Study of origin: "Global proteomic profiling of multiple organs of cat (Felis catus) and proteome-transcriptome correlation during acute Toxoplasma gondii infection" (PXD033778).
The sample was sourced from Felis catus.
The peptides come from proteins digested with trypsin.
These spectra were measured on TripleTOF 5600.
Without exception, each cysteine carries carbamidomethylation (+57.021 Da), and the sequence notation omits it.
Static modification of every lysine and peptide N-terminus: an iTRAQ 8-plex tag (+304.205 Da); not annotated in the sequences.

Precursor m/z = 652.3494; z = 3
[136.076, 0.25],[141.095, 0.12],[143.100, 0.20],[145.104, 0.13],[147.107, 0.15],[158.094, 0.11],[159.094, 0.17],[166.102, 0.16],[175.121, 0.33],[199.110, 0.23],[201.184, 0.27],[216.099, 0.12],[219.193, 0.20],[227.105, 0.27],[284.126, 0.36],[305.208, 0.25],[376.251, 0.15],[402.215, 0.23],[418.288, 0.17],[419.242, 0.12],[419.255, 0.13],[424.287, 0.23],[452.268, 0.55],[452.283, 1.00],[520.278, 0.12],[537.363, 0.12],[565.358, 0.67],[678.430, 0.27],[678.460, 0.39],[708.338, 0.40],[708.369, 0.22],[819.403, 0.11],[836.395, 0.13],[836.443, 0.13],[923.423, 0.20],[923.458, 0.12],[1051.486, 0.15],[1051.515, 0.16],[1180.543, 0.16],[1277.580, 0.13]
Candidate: FILPEGASQGMTPFR, confident
Modifications: only the fixed ones
Calculated mass: 1954.0289 Da
Precursor error: -1.3 ppm
Intensity explained: 51%
Bonds covered: 11 of 14
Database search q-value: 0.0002
From protein: Microtubule actin crosslinking factor 1 (MACF1, A0ABI8AGN4)
Position in protein: 7361-7375
Precursor neutral mass: 1954.026 Da
Order not fixed by the main ion series: G6-A7, G10-M11, P13-F14
Fragment annotation: y_1-NH3 158.094, y_1 175.121, tag ion 305.208, y_3-NH3 402.215, y_3 419.242, a_1 424.287, b_1 452.283, y_4 520.278, a_2 537.363, b_2 565.358, b_3 678.460, y_6 708.338, y_7 836.395, y_8 923.423, y_10 1051.486, y_11 1180.543, y_12 1277.580